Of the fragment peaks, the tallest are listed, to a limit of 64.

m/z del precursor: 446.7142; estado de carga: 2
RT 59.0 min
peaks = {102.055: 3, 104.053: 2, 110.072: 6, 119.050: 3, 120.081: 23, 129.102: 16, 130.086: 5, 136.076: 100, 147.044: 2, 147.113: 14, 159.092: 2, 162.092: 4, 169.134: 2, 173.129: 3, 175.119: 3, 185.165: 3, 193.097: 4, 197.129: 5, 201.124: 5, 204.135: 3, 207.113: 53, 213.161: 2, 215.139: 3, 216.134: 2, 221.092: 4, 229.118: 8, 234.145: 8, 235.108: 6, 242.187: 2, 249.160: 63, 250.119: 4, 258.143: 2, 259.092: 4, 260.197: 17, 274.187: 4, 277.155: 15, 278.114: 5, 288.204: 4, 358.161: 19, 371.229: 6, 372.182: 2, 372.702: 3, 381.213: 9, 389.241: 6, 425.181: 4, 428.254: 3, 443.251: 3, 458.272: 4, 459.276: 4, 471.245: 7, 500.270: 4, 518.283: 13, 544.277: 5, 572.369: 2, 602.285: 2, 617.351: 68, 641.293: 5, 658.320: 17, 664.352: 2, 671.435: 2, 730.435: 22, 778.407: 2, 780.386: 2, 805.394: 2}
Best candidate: SFNYFSK (confidence 0.99)
Modifications: none
Monoisotopic mass: 891.4127 Da
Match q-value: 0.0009
Protein: Cytochrome P450 2C55 (Cyp2c55, Q9D816)
Protein's organism: Mus musculus
Measured neutral mass: 891.414 Da
Marked peaks: 147.113 -> y1 +K, 234.145 -> y2 +S, 381.213 -> y3 +F, 544.277 -> y4 +Y, 658.320 -> y5 +N, 805.394 -> y6 +F, 235.108 -> b2 +SF, 129.102 -> y1-H2O, 130.086 -> y1-NH3, 216.134 -> y2-H2O, 641.293 -> y5-NH3, 207.113 -> a2, 425.181 -> int. FNY, 120.081 -> immonium F, 136.076 -> immonium Y

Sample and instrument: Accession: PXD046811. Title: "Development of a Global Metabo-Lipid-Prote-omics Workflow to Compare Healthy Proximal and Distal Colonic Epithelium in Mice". Taxon: Mus musculus. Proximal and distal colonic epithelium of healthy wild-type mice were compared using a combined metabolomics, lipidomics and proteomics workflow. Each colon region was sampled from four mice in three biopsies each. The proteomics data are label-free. Sample details: genotype: wild type; health: healthy. The digesting enzyme was trypsin. The measurements used Q Exactive HF-X as the mass spectrometer and HCD for fragmentation.